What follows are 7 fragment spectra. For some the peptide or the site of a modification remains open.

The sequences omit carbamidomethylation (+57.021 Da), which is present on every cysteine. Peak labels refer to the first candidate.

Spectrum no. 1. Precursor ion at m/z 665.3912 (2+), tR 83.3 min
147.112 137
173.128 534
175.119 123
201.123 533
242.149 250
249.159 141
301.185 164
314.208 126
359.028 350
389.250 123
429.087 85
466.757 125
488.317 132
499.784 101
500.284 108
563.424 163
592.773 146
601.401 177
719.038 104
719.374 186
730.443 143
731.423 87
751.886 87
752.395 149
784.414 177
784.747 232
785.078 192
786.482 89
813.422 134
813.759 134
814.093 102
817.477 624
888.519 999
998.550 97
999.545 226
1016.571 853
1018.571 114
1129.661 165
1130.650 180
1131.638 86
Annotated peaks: 888.519 (y8), 1016.571 (y9), 817.477 (y7), 173.128 (a2), 201.123 (b2), 242.149 (int. IQ), 999.545 (y9-NH3), 601.401 (y5), 1129.661 (y10), 730.443 (y6), 488.317 (y4), 314.208 (b3), 175.119 (y1), 389.250 (y3), 500.284 (y9-NH3^2), 499.784 (y9-H2O^2), 998.550 (y9-H2O)
Candidate peptides:
1. SLIQASELVLTR | 0.99
Formula: C58H104N16O19
Calculated monoisotopic mass: 1328.7664 Da
Share of listed intensity explained: 61%
Bonds covered: 9 of 11
Protein: KICSTOR complex protein kaptin (KPTN, Q9Y664)
Position in protein: 396-407
Precursor neutral mass: 1328.768 Da

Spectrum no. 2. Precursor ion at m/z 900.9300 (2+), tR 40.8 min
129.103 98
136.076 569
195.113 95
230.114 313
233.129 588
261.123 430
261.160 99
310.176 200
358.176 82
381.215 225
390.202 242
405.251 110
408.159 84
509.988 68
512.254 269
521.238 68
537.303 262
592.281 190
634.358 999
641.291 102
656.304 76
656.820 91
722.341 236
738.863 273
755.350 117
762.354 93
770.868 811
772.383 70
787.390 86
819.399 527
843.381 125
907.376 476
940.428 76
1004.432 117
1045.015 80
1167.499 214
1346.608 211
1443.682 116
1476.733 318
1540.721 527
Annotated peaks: 634.358 (y6), 770.868 (y14^2), 233.129 (a2), 136.076 (imm(Y)), 819.399 (y15^2), 1540.721 (y14), 261.123 (b2), 1476.733 (y14-CH4SO), 230.114 (y2), 537.303 (y5), 722.341 (y13^2), 1167.499 (b10), 1443.682 (y13), 405.251 (int. PPPL), 195.113 (int. PP), 762.354 (y14-NH3^2), 787.390 (y15-CH4SO^2), 358.176 (b3)
Candidate peptides:
1. YPPPPMAM(ox)EHPPPLPN | 0.65
2. YPPPPM(ox)AMEHPPPLPN | 0.25
Protein: TNFAIP3-interacting protein 1 (TNIP1, Q15025)
Position in protein: 572-587
Precursor neutral mass: 1799.845 Da

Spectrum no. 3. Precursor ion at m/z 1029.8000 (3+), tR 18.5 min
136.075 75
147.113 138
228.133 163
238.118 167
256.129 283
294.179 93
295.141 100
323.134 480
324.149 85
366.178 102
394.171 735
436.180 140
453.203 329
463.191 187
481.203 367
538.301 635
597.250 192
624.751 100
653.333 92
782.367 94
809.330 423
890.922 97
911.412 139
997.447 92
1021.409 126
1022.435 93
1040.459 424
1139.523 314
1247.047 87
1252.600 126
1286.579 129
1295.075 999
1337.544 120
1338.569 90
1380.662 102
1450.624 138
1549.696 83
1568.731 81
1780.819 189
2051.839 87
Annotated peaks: 1295.075 (y24^2), 394.171 (b4-NH3), 538.301 (y4), 323.134 (b3-NH3), 1040.459 (y8), 481.203 (b5-NH3), 1139.523 (y9), 256.129 (int. PAS), 597.250 (int. PPEEGS), 1780.819 (y16), 238.118 (int. PAS-H2O), 911.412 (y7), 147.113 (y1), 1286.579 (y24-NH3^2), 1252.600 (y10), 1380.662 (y12), 295.141 (int. FF), 890.922 (y16^2), 782.367 (y6), 1022.435 (y8-H2O), 294.179 (y2), 653.333 (y5), 1338.569 (y25^2), 1568.731 (y14)
Candidate peptides:
1. QNPASPPEEGSPDPDSTGALVEEEDPFFK selected as M+1 | 0.80
2. Q(deam)NPASPPEEGSPDPDSTGALVEEEDPFFK | 0.10
Protein: Pigment epithelium-derived factor (SERPINF1, P36955)
Position in protein: 20-48
Precursor neutral mass: 3086.378 Da (M+1 peak)

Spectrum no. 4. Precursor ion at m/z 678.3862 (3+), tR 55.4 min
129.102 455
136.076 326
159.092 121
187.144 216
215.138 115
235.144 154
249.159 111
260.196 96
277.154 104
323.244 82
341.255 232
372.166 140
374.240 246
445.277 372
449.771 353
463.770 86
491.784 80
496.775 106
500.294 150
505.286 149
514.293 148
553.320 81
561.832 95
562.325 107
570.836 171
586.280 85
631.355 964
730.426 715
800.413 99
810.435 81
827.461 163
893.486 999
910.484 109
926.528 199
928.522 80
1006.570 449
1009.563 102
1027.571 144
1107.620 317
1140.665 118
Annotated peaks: 893.486 (y7), 631.355 (y5), 730.426 (y6), 129.102 (y1-H2O), 1006.570 (y8), 445.277 (y4), 136.076 (imm(Y)), 1107.620 (y9), 374.240 (y3), 341.255 (b3), 187.144 (int. TL-CO), 926.528 (b8), 570.836 (b10^2), 827.461 (b7), 505.286 (b9-H2O^2), 514.293 (b9^2), 1027.571 (b9), 372.166 (int. WAN), 159.092 (imm(W)), 1140.665 (b10), 215.138 (int. TL), 249.159 (int. LY-CO), 562.325 (b10-NH3^2), 277.154 (int. LY), 1009.563 (b9-H2O), 260.196 (y2), 561.832 (b10-H2O^2), 463.770 (b8^2), 323.244 (b3-H2O), 810.435 (b7-NH3)
Candidate peptides:
1. KVIKDENVTLYVWANLK | 0.99
Formula: C95H153N23O26
Calculated monoisotopic mass: 2032.1357 Da
Share of listed intensity explained: 85%
Bonds covered: 10 of 16
Protein: Dynein axonemal intermediate chain 7 (DNAI7, Q6TDU7)
Position in protein: 204-220
Precursor neutral mass: 2032.137 Da

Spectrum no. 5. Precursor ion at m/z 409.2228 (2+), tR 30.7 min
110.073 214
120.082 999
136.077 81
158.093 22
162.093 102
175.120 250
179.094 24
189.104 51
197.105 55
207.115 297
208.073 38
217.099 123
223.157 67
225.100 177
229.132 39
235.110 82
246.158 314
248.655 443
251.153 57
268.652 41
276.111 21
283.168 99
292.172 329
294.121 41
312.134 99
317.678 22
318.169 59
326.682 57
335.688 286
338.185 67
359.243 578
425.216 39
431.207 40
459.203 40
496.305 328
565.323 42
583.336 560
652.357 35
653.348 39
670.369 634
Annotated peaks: 120.082 (imm(F)), 670.369 (y6), 359.243 (y3), 583.336 (y5), 248.655 (y4^2), 292.172 (y5^2), 496.305 (y4), 246.158 (y2), 207.115 (a2), 335.688 (y6^2), 175.120 (y1), 110.073 (imm(H)), 225.100 (int. SH), 217.099 (b2-H2O), 312.134 (int. SSH), 283.168 (y5-H2O^2), 235.110 (b2), 223.157 (int. HI-CO), 338.185 (int. SHI), 326.682 (y6-H2O^2), 251.153 (int. HI), 197.105 (int. SH-CO), 565.323 (y5-H2O), 294.121 (int. SSH-H2O), 459.203 (b4), 431.207 (a4), 653.348 (y6-NH3), 425.216 (int. SSHI), 229.132 (y2-NH3), 652.357 (y6-H2O), 158.093 (y1-NH3)
Candidate peptides:
1. FSSHIAR | 0.99
Formula: C36H56N12O10
Calculated monoisotopic mass: 816.4242 Da
Share of listed intensity explained: 94%
Bonds covered: 6 of 6
Protein: Zinc finger protein Aiolos (IKZF3, Q9UKT9)
Position in protein: 495-501
Precursor neutral mass: 816.431 Da

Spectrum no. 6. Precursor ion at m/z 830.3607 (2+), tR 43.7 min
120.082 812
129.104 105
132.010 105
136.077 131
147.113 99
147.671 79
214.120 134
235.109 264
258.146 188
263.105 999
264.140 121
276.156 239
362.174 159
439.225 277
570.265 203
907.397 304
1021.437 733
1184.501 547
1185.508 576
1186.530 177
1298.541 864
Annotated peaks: 263.105 (b2), 1298.541 (y10), 120.082 (imm(F)), 1021.437 (y8), 1185.508 (y9 13C), 1184.501 (y9), 907.397 (y7), 439.225 (y3), 235.109 (a2), 276.156 (y2), 570.265 (y4), 258.146 (y2-H2O), 362.174 (b3), 214.120 (int. VN), 136.077 (imm(Y)), 129.104 (y1-H2O), 147.113 (y1)
Candidate peptides:
1. FDVNYNSSYMYEK | 0.99
Formula: C75H102N16O25S
Calculated monoisotopic mass: 1658.6923 Da
Share of listed intensity explained: 93%
Bonds covered: 9 of 12
Protein: Zinc finger protein Aiolos (IKZF3, Q9UKT9)
Position in protein: 282-294
Precursor neutral mass: 1658.707 Da

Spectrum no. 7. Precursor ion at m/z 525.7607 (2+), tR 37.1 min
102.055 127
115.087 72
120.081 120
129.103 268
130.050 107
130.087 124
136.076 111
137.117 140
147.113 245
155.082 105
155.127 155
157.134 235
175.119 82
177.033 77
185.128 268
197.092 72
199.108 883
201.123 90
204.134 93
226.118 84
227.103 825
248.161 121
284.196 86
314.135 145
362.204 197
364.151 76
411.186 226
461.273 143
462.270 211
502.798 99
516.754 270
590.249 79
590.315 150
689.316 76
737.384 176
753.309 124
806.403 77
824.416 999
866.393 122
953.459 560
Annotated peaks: 824.416 (y7), 199.108 (a2), 227.103 (b2), 953.459 (y8), 516.754 (p-H2O^2), 129.103 (y1-H2O), 147.113 (y1), 362.204 (y3), 737.384 (y6), 590.315 (y5), 314.135 (b3), 461.273 (y4), 102.055 (imm(E)), 130.087 (y1-NH3), 248.161 (y2), 120.081 (imm(F)), 590.249 (b5), 806.403 (y7-H2O), 364.151 (int. ESF), 689.316 (b6)
Candidate peptides:
1. PESFEVNTK | 0.99
Formula: C46H71N11O17
Calculated monoisotopic mass: 1049.5029 Da
Share of listed intensity explained: 69%
Bonds covered: 8 of 8
Protein: Protein ECT2 (ECT2, Q9H8V3)
Position in protein: 809-817
Precursor neutral mass: 1049.507 Da

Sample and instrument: The sample material stems from Homo sapiens. MS/MS fragmentation: HCD.